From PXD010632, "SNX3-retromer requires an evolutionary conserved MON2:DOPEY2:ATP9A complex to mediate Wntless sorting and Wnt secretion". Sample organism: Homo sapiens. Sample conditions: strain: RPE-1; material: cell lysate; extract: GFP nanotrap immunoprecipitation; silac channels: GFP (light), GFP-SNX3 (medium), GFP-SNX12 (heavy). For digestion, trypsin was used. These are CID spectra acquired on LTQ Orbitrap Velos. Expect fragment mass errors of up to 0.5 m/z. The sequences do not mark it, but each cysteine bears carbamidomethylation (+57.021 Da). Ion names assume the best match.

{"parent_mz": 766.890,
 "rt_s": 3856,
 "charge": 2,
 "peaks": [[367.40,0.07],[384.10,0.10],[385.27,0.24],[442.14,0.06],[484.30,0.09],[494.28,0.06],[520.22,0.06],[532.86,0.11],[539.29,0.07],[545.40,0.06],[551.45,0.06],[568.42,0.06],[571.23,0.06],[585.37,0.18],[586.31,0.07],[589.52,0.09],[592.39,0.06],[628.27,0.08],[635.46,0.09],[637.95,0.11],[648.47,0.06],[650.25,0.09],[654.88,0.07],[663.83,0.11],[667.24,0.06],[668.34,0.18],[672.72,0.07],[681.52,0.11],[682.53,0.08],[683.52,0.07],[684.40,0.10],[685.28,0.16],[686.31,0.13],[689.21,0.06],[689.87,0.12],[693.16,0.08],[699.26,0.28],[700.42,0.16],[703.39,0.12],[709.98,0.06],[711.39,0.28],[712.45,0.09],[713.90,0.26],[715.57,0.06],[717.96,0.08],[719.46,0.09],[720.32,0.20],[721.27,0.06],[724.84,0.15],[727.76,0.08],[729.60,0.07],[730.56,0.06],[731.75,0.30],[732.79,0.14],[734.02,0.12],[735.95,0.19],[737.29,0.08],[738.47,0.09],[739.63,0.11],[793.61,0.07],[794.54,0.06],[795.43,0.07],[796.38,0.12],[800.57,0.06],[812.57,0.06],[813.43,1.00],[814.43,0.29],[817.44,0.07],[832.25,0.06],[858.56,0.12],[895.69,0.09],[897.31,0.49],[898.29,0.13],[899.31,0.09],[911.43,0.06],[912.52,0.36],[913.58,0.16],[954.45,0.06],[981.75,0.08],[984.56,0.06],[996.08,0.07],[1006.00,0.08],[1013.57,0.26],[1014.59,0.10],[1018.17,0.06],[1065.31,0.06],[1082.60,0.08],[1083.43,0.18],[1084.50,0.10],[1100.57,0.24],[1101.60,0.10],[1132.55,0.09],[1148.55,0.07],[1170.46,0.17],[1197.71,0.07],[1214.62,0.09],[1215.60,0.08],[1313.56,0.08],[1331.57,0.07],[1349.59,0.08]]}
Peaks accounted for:
385.27,y3 +TVR(+10.01)
484.30,y4 +V
585.37,y5 +T
699.26,y6 +N
813.43,y7 +N
912.52,y8 +V
1013.57,y9 +T
1100.57,y10 +S
1214.62,y11 +N
681.52,y12(2+) +F
738.47,y13(2+) +N
520.22,b5
720.32,b7 +TV
1148.55,b11
568.42,y5-NH3
795.43,y7-H2O
796.38,y7-NH3
1082.60,y10-H2O
1197.71,y11-NH3
703.39,b7-NH3
817.44,b8-NH3
1331.57,b13-NH3
586.31,y5+i
700.42,y6+i
721.27,b7+i
814.43,y7+i
913.58,y8+i
1014.59,y9+i
1101.60,y10+i
1215.60,y11+i
ID: GNFNSTVNNTVTVR(+10.01)
Certainty: secure
Modifications: a heavy SILAC label on R14
Matched intensity: 41%
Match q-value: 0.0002
Species: Homo sapiens
Residues whose order the peaks leave open: T12-R14